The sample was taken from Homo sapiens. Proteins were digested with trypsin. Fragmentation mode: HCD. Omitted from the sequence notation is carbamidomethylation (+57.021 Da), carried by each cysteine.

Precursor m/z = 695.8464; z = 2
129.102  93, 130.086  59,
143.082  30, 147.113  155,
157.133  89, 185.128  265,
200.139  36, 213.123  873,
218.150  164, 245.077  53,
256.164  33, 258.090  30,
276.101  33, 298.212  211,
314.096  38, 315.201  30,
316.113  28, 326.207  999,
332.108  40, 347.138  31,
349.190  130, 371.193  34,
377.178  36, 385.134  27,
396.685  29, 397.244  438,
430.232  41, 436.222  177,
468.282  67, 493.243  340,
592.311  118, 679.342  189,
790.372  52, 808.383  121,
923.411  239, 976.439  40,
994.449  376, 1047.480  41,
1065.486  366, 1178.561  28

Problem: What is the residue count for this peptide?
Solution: The peptide has 14 residues.

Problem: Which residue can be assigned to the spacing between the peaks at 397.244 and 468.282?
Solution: The two peaks differ by 71.038; this matches alanine (A), residue mass 71.037.

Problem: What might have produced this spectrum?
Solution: [+42.0106]-GILAADESVGSMAK
P(correct): 99%

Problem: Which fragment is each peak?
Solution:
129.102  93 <y1-H2O>, 130.086  59 <y1-NH3>,
143.082  30 <int AA>, 147.113  155 <y1>,
157.133  89 <?>, 185.128  265 <a2>,
200.139  36 <y2-H2O>, 213.123  873 <b2>,
218.150  164 <y2>, 245.077  53 <int DE>,
256.164  33 <int LAA>, 258.090  30 <int GSM-H2O>,
276.101  33 <int GSM>, 298.212  211 <a3>,
314.096  38 <int DES-H2O>, 315.201  30 <?>,
316.113  28 <int ADE>, 326.207  999 <b3>,
332.108  40 <int DES>, 347.138  31 <int GSMA>,
349.190  130 <y3>, 371.193  34 <int LAAD>,
377.178  36 <?>, 385.134  27 <?>,
396.685  29 <?>, 397.244  438 <b4>,
430.232  41 <?>, 436.222  177 <y4>,
468.282  67 <b5>, 493.243  340 <y5>,
592.311  118 <y6>, 679.342  189 <y7>,
790.372  52 <y8-H2O>, 808.383  121 <y8>,
923.411  239 <y9>, 976.439  40 <y10-H2O>,
994.449  376 <y10>, 1047.480  41 <y11-H2O>,
1065.486  366 <y11>, 1178.561  28 <y12>

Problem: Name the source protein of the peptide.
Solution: Fructose-bisphosphate aldolase C (ALDOC, P09972), residues 29 to 42.

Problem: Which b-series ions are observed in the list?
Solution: b2, b3, b4 and b5.